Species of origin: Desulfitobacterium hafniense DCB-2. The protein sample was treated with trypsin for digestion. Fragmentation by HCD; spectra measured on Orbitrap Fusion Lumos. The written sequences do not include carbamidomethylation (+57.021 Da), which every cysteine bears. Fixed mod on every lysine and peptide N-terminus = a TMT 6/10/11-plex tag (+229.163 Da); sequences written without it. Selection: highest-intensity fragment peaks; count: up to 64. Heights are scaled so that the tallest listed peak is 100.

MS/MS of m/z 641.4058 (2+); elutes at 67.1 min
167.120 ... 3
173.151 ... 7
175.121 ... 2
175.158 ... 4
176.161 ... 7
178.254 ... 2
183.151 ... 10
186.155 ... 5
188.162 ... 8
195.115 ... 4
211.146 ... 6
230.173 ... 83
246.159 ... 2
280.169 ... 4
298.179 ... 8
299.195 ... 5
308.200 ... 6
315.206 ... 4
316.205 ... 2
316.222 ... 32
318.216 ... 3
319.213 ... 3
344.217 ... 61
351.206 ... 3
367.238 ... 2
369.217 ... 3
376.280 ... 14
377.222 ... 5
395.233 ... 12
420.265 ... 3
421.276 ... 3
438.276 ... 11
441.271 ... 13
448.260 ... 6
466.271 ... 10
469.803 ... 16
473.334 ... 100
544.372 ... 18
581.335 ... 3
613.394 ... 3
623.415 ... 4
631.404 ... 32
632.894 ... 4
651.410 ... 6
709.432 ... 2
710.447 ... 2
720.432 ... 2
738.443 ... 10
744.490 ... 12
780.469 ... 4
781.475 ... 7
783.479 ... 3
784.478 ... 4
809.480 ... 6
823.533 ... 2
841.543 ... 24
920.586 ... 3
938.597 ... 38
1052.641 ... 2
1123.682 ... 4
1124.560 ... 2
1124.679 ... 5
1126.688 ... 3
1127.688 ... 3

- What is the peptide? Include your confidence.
  NPPLSAPK (prob. 99%)

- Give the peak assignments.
  y(2) (473.334), intact tag (230.173), b(1) (344.217), y(7) (938.597), y(4) (631.404), a(1) (316.222), y(6) (841.543), y(3) (544.372), y(7)^2 (469.803), y(1) (376.280), b(2) (441.271), int PPLS (395.233), y(5) (744.490), int PPLSA (466.271), int PL-28 (183.151), b(5) (738.443), int PLS (298.179), b(6) (809.480), int PPL (308.200), b(4) (651.410), int PL (211.146), precursor-17^2 (632.894), a(4) (623.415), int PP (195.115), int PLS-18 (280.169), y(7)-18 (920.586), y(4)-18 (613.394), int PLSA (369.217), y(6)^2 (421.276), int PP-28 (167.120), a(5) (710.447), b(5)-18 (720.432), y(4)^2 (316.205), y(6)-18 (823.533)

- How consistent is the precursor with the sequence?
  Theoretical m/z = 641.4002, thus error = +8.8 ppm.